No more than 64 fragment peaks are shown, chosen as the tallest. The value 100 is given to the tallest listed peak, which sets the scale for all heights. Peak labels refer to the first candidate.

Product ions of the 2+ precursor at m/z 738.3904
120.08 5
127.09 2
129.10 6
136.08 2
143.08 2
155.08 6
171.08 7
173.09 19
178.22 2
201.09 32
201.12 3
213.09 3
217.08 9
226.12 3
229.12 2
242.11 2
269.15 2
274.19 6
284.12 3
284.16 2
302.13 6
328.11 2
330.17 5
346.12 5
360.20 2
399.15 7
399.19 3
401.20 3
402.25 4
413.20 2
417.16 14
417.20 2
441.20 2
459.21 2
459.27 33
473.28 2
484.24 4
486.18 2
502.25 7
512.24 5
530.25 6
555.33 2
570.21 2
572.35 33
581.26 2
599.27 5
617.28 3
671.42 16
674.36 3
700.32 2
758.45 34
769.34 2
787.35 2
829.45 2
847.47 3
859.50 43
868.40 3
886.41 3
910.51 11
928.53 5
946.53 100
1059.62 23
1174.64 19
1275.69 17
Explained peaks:
- 274.19: y2
- 402.25: y3
- 459.27: y4
- 572.35: y5
- 671.42: y6
- 758.45: y7
- 859.50: y8
- 946.53: y9
- 1059.62: y10
- 1174.64: y11
- 1275.69: y12
- 201.09: b2
- 302.13: b3
- 417.16: b4
- 530.25: b5
- 617.28: b6
- 555.33: y5-NH3
- 928.53: y9-H2O
- 284.12: b3-H2O
- 399.15: b4-H2O
- 512.24: b5-H2O
- 599.27: b6-H2O
- 700.32: b7-H2O
- 787.35: b8-H2O
- 886.41: b9-H2O
- 173.09: a2
- 502.25: a5
- 201.12: int(LS)
- 217.08: int(TD)
- 229.12: int(DL)
- 328.11: int(ETD-H2O)
- 330.17: int(TDL)
- 346.12: int(ETD)
- 417.20: int(TDLS)
- 459.21: int(ETDL)
ID: AETDLSTSVLGQRV (0.99)
Modifications: none
Calculated mass: 1474.7627 Da
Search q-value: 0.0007
From protein: 2-Hydroxyacid oxidase 1 (HAO1, Q9UJM8)
Location: 58-71
Species: Homo sapiens
Order taken from the database: A1-E2, R13-V14

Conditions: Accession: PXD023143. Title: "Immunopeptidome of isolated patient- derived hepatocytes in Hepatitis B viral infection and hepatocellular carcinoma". Species sampled: Homo sapiens. Sample details: extract: HLA-I bound peptides (immunoprecipitation). The experiment did not involve protease digestion of the sample. The measurements used Orbitrap Fusion Lumos as the mass spectrometer and HCD for fragmentation.